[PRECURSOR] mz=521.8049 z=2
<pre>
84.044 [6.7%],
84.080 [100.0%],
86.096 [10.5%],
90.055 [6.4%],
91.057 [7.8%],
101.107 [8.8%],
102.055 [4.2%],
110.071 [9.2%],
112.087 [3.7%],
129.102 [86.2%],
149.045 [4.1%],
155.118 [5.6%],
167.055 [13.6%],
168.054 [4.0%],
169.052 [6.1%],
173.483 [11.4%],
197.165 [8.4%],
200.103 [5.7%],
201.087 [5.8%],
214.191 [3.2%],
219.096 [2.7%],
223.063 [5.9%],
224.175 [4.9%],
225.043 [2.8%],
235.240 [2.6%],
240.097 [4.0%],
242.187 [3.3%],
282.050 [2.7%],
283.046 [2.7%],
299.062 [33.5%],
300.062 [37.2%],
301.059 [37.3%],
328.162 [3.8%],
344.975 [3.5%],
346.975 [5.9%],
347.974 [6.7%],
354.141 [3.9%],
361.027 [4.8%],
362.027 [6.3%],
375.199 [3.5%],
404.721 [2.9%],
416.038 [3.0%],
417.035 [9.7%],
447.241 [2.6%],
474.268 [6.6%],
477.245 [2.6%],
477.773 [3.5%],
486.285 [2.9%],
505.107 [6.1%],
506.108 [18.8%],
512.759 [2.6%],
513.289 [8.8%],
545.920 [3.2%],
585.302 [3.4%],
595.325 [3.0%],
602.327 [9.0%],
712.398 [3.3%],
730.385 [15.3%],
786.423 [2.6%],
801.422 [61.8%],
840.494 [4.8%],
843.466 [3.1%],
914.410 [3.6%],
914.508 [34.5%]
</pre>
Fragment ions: y1 90.055, y2 219.096, y3 375.199, y4 474.268, y5 602.327, y6 730.385, y7 801.422, y8 914.508, b2 242.187, y2-H2O 201.087, y5-NH3 585.302, b2-H2O 224.175, a1 101.107, a2 214.191, precursor-NH3 2+ 513.289, int(AQQ) 328.162, imm(E-H2O) 84.044, imm(K-NH3) 84.080, imm(L/I) 86.096, imm(E) 102.055, imm(R-NH3) 112.087
Rank 1: KLAQQVREA
Match confidence: 99%
Mods: none
Elemental formula: C44H79N15O14
Calculated monoisotopic mass: 1041.5931 Da
Error: +2.1 ppm
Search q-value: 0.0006
Source protein: Phosphatidylinositol 4-phosphate 3-kinase C2 domain-containing subunit beta (PIK3C2B, O00750)
Residues whose order the peaks leave open: none

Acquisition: Origin (species): Homo sapiens. The sample: run type: fraction series; strain: SK-N-MC expressing HLA-A*02:01; material: cells; health: Ewing sarcoma; treatment: interferon gamma; dose: 100 IU/mL; time: 24 h; extract: HLA class I peptides (bb7.2 immunoprecipitation); fraction: 9. Was there a digestion step? No, the peptides were measured without protease treatment. Mass spectrometer: Orbitrap Fusion. Fragmentation method: HCD.